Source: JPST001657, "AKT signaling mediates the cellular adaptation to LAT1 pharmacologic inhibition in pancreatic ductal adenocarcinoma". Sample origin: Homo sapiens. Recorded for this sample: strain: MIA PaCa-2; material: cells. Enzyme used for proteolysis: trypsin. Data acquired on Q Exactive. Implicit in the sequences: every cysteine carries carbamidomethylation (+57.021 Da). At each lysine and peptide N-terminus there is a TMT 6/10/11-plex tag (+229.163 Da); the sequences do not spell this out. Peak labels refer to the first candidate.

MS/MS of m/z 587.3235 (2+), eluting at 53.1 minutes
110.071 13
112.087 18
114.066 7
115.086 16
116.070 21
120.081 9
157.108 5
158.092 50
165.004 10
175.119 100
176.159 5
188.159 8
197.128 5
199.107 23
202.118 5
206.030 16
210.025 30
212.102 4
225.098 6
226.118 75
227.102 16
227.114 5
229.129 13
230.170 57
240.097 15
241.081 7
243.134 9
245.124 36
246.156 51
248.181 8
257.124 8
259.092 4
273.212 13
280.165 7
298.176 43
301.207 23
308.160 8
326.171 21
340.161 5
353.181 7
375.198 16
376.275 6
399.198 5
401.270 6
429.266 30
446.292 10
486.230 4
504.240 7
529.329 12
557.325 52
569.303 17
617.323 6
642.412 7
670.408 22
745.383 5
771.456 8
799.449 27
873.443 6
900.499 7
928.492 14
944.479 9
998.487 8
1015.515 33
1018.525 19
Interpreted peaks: 112.09 -> imm(R-17) | 157.11 -> y1-18 | 158.09 -> y1-17 | 175.12 -> y1 | 229.13 -> y2-17 | 230.17 -> whole tag | 241.08 -> internal EE-18 | 243.13 -> internal LE | 246.16 -> y2 | 257.12 -> internal QQ | 259.09 -> internal EE | 273.21 -> a1 | 301.21 -> b1 | 375.20 -> y3 | 401.27 -> a2 | 429.27 -> b2 | 486.23 -> y4-18 | 504.24 -> y4 | 529.33 -> a3 | 557.33 -> b3 | 617.32 -> y5 | 642.41 -> a4 | 670.41 -> b4 | 745.38 -> y6 | 771.46 -> a5 | 799.45 -> b5 | 873.44 -> y7 | 900.50 -> a6 | 928.49 -> b6
Plausible peptides:
#1 AQQLEEAR: 0.99
Modified residues: only the fixed ones | Molecular formula: C46[13C]4H85N14[15N]O17 | Precursor error: -2.4 ppm | Cleavages seen: 7 of 7 | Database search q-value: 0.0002 | Taxon: Homo sapiens | Order taken from the database: none